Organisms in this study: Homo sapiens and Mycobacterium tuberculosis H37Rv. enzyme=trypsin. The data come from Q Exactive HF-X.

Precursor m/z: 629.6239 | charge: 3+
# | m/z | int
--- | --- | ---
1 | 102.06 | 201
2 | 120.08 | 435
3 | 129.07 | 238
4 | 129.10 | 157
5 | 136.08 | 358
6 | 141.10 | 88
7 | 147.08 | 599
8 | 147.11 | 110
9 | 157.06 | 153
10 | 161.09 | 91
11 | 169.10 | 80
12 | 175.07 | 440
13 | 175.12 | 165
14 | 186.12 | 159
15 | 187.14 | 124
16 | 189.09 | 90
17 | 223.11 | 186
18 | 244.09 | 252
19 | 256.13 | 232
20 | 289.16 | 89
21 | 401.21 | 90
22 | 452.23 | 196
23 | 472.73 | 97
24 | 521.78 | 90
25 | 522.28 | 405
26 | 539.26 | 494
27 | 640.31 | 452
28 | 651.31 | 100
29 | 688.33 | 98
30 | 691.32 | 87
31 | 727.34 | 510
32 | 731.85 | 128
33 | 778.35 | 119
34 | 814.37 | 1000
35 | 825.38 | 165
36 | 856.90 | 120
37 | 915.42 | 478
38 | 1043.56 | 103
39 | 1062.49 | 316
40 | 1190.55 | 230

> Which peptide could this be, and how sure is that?
SSSYSK[+57.0215]QFTSSTSYNR (prob. 0.90)

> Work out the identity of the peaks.
120.08 -> immonium F, 136.08 -> immonium Y, 147.08 -> a2, 157.06 -> b2-18, 161.09 -> int(TS-28), 175.07 -> b2, 175.12 -> y1, 189.09 -> int(TS), 244.09 -> b3-18, 289.16 -> y2, 401.21 -> int(SK[+57.0215]Q), 452.23 -> y3, 539.26 -> y4, 640.31 -> y5, 688.33 -> y11^2, 727.34 -> y6, 731.85 -> y12^2, 814.37 -> y7, 825.38 -> b7, 856.90 -> y14^2, 915.42 -> y8, 1062.49 -> y9, 1190.55 -> y10

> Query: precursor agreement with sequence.
theoretical_mz=629.6220; error=+3.0 ppm.